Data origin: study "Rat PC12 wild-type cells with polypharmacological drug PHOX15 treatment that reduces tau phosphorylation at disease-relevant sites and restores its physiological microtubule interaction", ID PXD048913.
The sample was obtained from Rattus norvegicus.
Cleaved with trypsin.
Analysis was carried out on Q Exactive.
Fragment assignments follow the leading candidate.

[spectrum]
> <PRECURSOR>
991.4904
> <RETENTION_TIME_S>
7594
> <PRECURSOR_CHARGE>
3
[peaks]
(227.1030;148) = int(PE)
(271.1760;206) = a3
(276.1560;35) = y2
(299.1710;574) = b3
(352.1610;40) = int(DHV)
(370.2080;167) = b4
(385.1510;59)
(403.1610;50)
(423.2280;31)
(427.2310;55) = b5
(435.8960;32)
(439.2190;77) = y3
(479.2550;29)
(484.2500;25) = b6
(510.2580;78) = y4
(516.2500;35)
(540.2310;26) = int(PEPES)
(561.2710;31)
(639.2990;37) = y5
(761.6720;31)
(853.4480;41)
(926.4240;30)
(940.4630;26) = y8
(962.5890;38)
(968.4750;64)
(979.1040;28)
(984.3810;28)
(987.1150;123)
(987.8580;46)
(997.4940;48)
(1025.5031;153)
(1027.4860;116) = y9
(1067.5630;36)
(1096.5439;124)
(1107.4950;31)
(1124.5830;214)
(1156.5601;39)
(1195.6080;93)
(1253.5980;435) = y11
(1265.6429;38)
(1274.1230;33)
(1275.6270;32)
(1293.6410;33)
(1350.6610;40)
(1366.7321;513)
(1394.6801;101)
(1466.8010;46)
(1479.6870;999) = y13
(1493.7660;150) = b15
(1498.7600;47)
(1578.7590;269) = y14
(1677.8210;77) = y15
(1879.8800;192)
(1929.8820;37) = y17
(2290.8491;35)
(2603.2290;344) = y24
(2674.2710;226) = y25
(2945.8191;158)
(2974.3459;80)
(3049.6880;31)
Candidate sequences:
1) (+43.01)-AALAGGTTMIIDHVVPEPESSLTEAYEK [85%]
Theoretical neutral mass: 2971.4485 Da; Intensity explained: 60%; Cleavages seen: 15 of 27; From protein: Dihydropyrimidinase-related protein 3 (Dpysl3, Q62952); Measured neutral mass: 2971.449 Da